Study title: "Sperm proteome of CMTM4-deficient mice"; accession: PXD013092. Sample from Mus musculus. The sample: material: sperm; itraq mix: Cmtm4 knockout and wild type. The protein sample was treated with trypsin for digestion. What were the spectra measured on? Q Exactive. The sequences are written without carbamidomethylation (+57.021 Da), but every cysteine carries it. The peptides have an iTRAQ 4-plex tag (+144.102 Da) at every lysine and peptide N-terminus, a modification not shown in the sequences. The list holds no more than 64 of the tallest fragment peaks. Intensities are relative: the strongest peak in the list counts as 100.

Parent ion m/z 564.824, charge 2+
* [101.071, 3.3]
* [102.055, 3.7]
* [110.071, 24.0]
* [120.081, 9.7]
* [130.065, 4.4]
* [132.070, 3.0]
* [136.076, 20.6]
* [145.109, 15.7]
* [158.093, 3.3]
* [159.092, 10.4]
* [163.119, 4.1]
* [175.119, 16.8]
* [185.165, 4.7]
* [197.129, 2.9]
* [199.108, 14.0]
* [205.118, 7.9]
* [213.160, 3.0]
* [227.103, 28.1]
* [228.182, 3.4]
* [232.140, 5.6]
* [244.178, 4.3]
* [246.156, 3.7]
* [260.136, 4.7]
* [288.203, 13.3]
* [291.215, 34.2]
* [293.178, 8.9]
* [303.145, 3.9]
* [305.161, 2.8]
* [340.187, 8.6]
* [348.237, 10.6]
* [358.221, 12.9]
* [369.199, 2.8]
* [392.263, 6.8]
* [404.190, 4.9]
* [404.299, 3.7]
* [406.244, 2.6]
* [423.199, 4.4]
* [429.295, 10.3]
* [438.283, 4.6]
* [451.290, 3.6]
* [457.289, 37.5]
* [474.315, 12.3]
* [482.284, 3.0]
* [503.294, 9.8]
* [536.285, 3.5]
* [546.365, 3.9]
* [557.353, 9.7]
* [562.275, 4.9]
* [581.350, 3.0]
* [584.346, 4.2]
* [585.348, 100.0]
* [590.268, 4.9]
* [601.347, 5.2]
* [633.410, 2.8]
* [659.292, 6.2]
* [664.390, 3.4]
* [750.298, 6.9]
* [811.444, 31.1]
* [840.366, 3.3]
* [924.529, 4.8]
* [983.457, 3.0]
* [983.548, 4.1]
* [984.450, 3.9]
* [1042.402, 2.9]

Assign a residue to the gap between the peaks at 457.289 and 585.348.
The peaks are 128.059 apart, matching glutamine (Q) with residue mass 128.059.

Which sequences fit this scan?
VNVQPELVS 0.98

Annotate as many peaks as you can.
101.071 immonium Q
102.055 immonium E
145.109 cleaved tag
205.118 y2
244.178 b1
340.187 internal-PEL
358.221 b2
429.295 a3
457.289 b3
557.353 a4
585.348 b4
664.390 b5-H2O
811.444 b6
924.529 b7